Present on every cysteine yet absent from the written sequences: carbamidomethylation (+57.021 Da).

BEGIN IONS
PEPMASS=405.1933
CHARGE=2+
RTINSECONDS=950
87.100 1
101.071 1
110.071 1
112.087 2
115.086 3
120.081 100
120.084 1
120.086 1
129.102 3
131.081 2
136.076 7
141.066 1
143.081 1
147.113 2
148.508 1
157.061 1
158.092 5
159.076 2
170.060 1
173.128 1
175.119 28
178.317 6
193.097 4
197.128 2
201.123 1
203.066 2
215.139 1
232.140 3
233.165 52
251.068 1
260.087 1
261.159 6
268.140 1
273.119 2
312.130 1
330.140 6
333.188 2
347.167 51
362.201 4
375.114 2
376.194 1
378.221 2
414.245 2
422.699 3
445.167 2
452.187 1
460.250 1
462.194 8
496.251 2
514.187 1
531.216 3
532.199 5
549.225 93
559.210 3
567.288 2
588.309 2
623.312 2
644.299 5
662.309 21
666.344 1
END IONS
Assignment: FLSDGDR
Confidence: secure
Molecular formula: C34H52N10O13; Calculated monoisotopic mass: 808.3715 Da; Precursor error: +0.6 ppm; Bonds covered: 5 of 6; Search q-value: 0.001; Observed mass: 808.372 Da
Fragment ions:
  112.09 imm. R-NH3
  120.08 imm. F
  158.09 y1-NH3
  173.13 internal-LS-CO
  175.12 y1
  201.12 internal-LS
  203.07 internal-SD
  233.17 a2
  260.09 internal-SDG
  261.16 b2
  273.12 y2-NH3
  330.14 y3-NH3
  347.17 y3
  375.11 internal-SDGD
  445.17 y4-NH3
  462.19 y4
  531.22 y5-H2O
  532.20 y5-NH3
  549.23 y5
  644.30 y6-H2O
  662.31 y6

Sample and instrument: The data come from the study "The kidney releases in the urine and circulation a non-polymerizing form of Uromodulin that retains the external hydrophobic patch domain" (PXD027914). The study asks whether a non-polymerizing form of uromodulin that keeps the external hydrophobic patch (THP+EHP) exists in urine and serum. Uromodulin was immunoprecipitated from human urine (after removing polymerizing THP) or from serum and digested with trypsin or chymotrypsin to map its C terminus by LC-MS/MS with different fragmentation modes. Experimental condition: organism: Homo sapiens; method: Orbitrap Fusion Lumos, trypsin digest, EThcD. The sample was digested using trypsin. Fragment ions were generated by HCD.